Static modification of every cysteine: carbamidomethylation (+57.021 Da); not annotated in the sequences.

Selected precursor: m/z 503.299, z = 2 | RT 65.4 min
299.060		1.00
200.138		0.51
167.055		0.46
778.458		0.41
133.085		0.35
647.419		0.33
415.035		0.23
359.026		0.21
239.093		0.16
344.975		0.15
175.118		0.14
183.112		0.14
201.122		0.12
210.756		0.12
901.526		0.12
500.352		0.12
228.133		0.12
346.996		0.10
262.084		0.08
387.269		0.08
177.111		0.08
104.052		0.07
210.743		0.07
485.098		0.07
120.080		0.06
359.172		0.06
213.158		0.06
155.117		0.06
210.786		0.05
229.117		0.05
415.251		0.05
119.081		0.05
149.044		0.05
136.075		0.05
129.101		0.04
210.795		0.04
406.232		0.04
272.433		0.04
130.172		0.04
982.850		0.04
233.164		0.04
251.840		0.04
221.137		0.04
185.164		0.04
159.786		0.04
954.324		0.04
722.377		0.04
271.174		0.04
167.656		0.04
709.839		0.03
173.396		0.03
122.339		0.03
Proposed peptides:
* NLMFIVLR (0.99)
Modified residues: none
Backbone bonds with an ion: 5 of 7
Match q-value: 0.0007
Protein match: Asparagine--tRNA ligase, cytoplasmic (LOC116293898, A0A6P8HQ84)
Residues: 206-213
Order not shown by the fragments: N1-L2, V6-L7
What each peak is:
299.060		1.00 ?
200.138		0.51 a2+
167.055		0.46 ?
778.458		0.41 y6+
133.085		0.35 ?
647.419		0.33 y5+
415.035		0.23 ?
359.026		0.21 ?
239.093		0.16 ?
344.975		0.15 ?
175.118		0.14 y1+
183.112		0.14 ?
201.122		0.12 ?
210.756		0.12 ?
901.526		0.12 ?
500.352		0.12 y4+
228.133		0.12 b2+
346.996		0.10 ?
262.084		0.08 ?
387.269		0.08 y3+
177.111		0.08 ?
104.052		0.07 imm. M
210.743		0.07 ?
485.098		0.07 ?
120.080		0.06 imm. F
359.172		0.06 b3+
213.158		0.06 ?
155.117		0.06 ?
210.786		0.05 ?
229.117		0.05 ?
415.251		0.05 ?
119.081		0.05 ?
149.044		0.05 ?
136.075		0.05 ?
129.101		0.04 ?
210.795		0.04 ?
406.232		0.04 ?
272.433		0.04 ?
130.172		0.04 ?
982.850		0.04 ?
233.164		0.04 ?
251.840		0.04 ?
221.137		0.04 ?
185.164		0.04 ?
159.786		0.04 ?
954.324		0.04 ?
722.377		0.04 ?
271.174		0.04 y2-NH3+
167.656		0.04 ?
709.839		0.03 ?
173.396		0.03 ?
122.339		0.03 ?

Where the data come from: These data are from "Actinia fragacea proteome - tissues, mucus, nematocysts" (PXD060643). Species sampled: Actinia fragacea. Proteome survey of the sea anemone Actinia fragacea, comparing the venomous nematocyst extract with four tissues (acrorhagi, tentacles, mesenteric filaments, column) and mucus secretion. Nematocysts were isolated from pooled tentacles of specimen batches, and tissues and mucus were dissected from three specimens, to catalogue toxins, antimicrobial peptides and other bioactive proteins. Sample details: extract: SDT buffer protein extract, trypsin digest. The peptides come from proteins digested with trypsin. The mass spectrometer was Q Exactive HF.